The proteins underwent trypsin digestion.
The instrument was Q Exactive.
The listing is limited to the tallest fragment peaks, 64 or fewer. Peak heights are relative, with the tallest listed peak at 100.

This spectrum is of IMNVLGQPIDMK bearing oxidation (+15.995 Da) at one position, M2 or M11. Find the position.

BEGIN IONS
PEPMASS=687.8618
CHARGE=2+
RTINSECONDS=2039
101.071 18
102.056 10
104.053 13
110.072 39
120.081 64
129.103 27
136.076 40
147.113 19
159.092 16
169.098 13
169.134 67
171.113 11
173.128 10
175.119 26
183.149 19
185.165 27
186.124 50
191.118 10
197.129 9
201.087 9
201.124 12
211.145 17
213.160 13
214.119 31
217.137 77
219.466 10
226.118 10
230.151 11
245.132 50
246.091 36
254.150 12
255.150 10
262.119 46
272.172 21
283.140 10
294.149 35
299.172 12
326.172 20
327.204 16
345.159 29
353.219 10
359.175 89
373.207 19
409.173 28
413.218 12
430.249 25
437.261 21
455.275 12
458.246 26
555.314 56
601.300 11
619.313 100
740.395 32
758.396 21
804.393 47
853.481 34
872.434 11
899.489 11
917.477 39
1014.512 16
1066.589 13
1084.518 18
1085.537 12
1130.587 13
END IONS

M11 accounts for b2 at 245.132, b3 at 359.175 and y5 at 619.313, which M2 cannot do. The modification resides on M11; written in full, IMNVLGQPIDM[+15.9949]K.

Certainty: 99%
Peak labels: y1 +K (147.113), y2 +M[+15.9949] (294.149), y3 +D (409.173), y5 +PI (619.313), y7 +GQ (804.393), y8 +L (917.477), y10 +NV (1130.587), b2 +IM (245.132), b3 +N (359.175), b4 +V (458.246), y1-H2O (129.103), y2-CH4SO (230.151), y5-CH4SO (555.314), y5-H2O (601.300), y7-CH4SO (740.395), y8-CH4SO (853.481), y10-CH4SO (1066.589), a2 (217.137), a4 (430.249), int. GQP (283.140), int. LGQ (299.172), int. PID (326.172), int. NVL (327.204), int. MNV (345.159), imm. Q (101.071), imm. M (104.053)